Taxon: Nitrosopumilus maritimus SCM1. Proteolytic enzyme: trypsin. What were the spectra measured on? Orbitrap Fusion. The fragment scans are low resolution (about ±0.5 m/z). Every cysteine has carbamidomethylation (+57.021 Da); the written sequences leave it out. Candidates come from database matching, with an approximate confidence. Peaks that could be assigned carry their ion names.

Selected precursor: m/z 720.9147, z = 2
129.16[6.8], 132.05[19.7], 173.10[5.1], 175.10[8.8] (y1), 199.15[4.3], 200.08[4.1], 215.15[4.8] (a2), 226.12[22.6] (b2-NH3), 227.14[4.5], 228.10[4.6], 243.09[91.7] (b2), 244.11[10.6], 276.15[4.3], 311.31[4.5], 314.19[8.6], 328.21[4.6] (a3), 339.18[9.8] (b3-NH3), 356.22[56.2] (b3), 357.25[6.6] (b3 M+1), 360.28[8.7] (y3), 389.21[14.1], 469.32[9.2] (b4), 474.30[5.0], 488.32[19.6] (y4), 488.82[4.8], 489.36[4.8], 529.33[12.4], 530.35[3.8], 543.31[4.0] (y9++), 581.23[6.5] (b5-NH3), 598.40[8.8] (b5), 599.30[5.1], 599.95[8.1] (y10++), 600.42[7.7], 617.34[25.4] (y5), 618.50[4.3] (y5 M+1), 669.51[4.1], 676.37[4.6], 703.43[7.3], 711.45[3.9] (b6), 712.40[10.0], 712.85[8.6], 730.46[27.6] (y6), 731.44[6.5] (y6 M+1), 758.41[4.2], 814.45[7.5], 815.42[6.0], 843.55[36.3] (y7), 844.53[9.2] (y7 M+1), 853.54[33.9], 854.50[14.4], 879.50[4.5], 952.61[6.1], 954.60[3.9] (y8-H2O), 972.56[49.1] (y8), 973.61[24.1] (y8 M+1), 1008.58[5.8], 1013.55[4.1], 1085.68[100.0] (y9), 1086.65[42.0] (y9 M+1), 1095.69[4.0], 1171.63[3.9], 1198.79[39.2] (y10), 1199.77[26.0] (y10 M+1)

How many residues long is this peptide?
It contains 12 residues.

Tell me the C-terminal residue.
Arginine (R)

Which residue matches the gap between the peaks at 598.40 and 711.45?
The residue matching the gap of 113.05 is leucine or isoleucine (L/I), residue mass 113.08.

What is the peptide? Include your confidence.
NQILELLEQGKR (99%)

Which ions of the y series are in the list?
y1, y3, y4, y5, y6, y7, y8, y9 and y10.

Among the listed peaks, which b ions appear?
b2, b3, b4, b5 and b6.

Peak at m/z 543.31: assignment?
The signal at m/z 543.31 corresponds to y9++, namely the last 9 residues (LELLEQGKR), charge 2+.

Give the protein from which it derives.
Exosome complex component Rrp42 (rrp42, A9A5D0), residues 13 to 24.